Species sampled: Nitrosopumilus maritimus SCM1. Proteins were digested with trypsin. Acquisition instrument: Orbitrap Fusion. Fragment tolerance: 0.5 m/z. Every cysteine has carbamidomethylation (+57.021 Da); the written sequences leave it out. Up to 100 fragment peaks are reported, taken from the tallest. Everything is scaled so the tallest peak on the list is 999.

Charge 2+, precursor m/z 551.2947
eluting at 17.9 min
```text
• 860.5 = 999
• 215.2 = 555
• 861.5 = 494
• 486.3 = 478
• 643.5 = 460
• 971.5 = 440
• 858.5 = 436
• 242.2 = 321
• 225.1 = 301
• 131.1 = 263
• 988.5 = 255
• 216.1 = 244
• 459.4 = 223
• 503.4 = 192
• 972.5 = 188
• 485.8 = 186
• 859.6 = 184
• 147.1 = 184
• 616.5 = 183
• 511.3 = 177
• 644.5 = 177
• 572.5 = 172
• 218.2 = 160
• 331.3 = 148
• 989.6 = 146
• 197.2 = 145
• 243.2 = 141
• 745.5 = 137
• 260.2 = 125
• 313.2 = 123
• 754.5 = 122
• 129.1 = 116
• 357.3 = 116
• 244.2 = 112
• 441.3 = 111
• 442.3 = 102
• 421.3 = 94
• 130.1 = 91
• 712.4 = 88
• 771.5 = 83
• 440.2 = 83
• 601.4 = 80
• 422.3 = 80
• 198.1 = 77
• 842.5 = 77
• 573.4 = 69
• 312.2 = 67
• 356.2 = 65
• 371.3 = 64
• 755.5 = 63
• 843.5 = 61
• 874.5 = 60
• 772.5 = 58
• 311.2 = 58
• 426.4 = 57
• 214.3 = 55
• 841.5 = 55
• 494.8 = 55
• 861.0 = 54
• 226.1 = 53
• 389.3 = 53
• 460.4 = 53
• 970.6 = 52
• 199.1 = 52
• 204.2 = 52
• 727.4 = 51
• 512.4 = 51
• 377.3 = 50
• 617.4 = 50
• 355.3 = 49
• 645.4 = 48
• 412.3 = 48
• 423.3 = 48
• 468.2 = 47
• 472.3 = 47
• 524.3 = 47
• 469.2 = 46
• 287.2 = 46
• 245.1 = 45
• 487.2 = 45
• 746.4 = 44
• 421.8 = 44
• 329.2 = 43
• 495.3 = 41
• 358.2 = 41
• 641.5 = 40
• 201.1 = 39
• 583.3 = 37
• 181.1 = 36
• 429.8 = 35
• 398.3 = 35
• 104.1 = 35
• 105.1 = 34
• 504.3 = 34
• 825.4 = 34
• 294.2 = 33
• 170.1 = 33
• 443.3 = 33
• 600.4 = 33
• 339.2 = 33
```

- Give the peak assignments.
  129.1 y1-H2O, 147.1 y1, 214.3 a2, 225.1 b2-NH3, 242.2 b2, 260.2 y2, 329.2 a3, 339.2 b3-H2O, 357.3 b3, 358.2 b3 13C, 371.3 y3-H2O, 389.3 y3, 468.2 b4-H2O, 486.3 b4, 487.2 b4 13C, 503.4 y4, 504.3 y4 13C, 616.5 y5, 617.4 y5 13C, 727.4 y6-H2O, 745.5 y6, 746.4 y6 13C, 825.4 b7-NH3, 860.5 y7, 970.6 y8-H2O, 971.5 y8-NH3, 972.5 y8-NH3 13C, 988.5 y8, 989.6 y8 13C

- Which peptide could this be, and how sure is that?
  IQDELNELK
ID confidence: near certain, 99%